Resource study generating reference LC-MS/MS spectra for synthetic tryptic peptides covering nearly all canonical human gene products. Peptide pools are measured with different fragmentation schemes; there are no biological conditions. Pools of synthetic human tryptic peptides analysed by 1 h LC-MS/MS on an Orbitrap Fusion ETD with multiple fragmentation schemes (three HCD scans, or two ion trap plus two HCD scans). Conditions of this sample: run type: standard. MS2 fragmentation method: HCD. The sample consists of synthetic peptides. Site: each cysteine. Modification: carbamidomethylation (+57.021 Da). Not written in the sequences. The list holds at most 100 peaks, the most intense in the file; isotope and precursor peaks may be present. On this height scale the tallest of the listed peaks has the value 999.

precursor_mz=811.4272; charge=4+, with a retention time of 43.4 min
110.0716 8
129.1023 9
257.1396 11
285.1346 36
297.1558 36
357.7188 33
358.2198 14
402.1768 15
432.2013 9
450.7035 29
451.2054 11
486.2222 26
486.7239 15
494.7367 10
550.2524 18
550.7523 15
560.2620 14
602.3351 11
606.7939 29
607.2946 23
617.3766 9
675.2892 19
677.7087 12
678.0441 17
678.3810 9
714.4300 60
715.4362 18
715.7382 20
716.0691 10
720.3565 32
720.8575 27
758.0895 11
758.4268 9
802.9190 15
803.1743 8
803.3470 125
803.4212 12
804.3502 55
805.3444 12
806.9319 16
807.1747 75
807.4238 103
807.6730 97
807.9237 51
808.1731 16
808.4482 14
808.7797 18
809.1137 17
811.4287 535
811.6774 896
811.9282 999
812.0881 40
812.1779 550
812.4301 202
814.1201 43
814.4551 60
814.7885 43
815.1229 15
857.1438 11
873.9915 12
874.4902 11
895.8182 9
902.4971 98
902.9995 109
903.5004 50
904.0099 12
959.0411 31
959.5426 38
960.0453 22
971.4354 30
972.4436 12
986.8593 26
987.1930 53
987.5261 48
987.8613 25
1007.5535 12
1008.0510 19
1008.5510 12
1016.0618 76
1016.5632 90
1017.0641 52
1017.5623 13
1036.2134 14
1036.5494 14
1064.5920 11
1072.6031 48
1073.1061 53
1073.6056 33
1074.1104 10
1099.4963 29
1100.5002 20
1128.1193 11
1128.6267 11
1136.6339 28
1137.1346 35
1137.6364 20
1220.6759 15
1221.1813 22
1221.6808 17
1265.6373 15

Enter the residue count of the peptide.
29 residues.

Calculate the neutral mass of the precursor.
Subtract 1.00728 from the m/z and multiply the result by 4: 3241.680 Da.

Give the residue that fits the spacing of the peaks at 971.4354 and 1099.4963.
The distance between the peaks is 128.0609, which fits the residue mass of glutamine (Q), 128.0586.

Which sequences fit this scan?
1. HFFQDQPAQLNLGNNFKISGGSKPPFVVR (99%)

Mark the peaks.
y5 617.3766, y6 714.4300, y6++ 357.7188, y16++ 873.9915, y17++ 902.4971, y18++ 959.0411, y19++ 1016.0618, y19+++ 677.7087, y20++ 1072.6031, y21++ 1136.6339, y21+++ 758.0895, y23++ 1220.6759, y23+++ 814.1201, y27+++ 986.8593, b2 285.1346, b3 432.2013, b4 560.2620, b5 675.2892, b6 803.3470, b6++ 402.1768, b7++ 450.7035, b8 971.4354, b8++ 486.2222, b9 1099.4963, b9++ 550.2524, b10++ 606.7939, b12++ 720.3565, y15-NH3++ 808.4482, y19-NH3++ 1007.5535, y21-NH3++ 1128.1193, a2 257.1396, p-H2O++++ 806.9319, p-NH3++++ 807.1747, p++++ 811.4287, internal QPA 297.1558, imm(H) 110.0716, y6++ iso1 358.2198, b7++ iso1 451.2054, b8++ iso1 486.7239, b9++ iso1 550.7523, b10++ iso1 607.2946, y19+++ iso1 678.0441, y19+++ iso2 678.3810, y6 iso1 715.4362, b12++ iso1 720.8575, y21+++ iso1 758.4268, b6 iso1 804.3502, p-NH3++++ iso1 807.4238, p-NH3++++ iso2 807.6730, p-NH3++++ iso3 807.9237, p++++ iso1 811.6774, p++++ iso2 811.9282, p++++ iso3 812.1779, y23+++ iso1 814.4551, y23+++ iso2 814.7885, y23+++ iso3 815.1229, y16++ iso1 874.4902, y17++ iso1 902.9995, y17++ iso2 903.5004, y17++ iso3 904.0099, y18++ iso1 959.5426, y18++ iso2 960.0453, b8 iso1 972.4436, y27+++ iso1 987.1930, y27+++ iso2 987.5261, y27+++ iso3 987.8613, y19-NH3++ iso1 1008.0510, y19-NH3++ iso2 1008.5510, y19++ iso1 1016.5632, y19++ iso2 1017.0641, y19++ iso3 1017.5623, y20++ iso1 1073.1061, y20++ iso2 1073.6056, y20++ iso3 1074.1104, b9 iso1 1100.5002, y21-NH3++ iso1 1128.6267, y21++ iso1 1137.1346, y21++ iso2 1137.6364, y23++ iso1 1221.1813, y23++ iso2 1221.6808

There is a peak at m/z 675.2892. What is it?
That peak, m/z 675.2892, is b5: the first 5 residues (HFFQD), charge 1+.

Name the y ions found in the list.
y5, y6, y16, y17, y18, y19, y20, y21, y23 and y27.

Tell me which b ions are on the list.
b2, b3, b4, b5, b6, b7, b8, b9, b10 and b12.